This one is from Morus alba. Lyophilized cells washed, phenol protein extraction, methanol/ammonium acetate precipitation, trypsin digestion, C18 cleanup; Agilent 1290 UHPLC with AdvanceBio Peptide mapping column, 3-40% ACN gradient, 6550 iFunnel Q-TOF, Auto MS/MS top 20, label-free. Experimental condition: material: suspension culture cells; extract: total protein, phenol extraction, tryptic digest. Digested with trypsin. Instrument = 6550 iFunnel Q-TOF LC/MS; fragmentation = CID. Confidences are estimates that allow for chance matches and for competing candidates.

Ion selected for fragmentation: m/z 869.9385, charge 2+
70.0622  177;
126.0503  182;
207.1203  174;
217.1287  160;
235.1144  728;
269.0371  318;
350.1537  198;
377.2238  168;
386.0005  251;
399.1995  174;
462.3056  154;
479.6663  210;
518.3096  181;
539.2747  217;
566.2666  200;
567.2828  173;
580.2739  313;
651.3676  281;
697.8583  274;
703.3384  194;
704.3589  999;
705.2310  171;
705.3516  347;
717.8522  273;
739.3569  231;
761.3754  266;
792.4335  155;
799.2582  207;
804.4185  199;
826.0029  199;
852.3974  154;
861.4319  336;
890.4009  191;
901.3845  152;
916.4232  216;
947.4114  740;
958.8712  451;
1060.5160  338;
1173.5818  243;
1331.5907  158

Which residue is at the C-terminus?
Residue: arginine (R).

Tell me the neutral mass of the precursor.
Evaluating 2 × (m/z − 1.00728) gives 1737.862 Da.

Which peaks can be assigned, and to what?
P immonium at 70.0622, b5 at 566.2666, y5 at 567.2828, y6 at 704.3589, y14-NH3++ at 739.3569, y7 at 761.3754, b7 at 792.4335, y15++ at 804.4185, precursor-NH3++ at 861.4319, y8 at 890.4009, y9 at 947.4114, y10 at 1060.5160, y11 at 1173.5818

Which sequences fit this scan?
1) MLSPHILGEGHYGTAR (99%)

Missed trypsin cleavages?
Zero missed sites.

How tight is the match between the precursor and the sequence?
Theory gives m/z 869.9383; the error is then +0.2 ppm.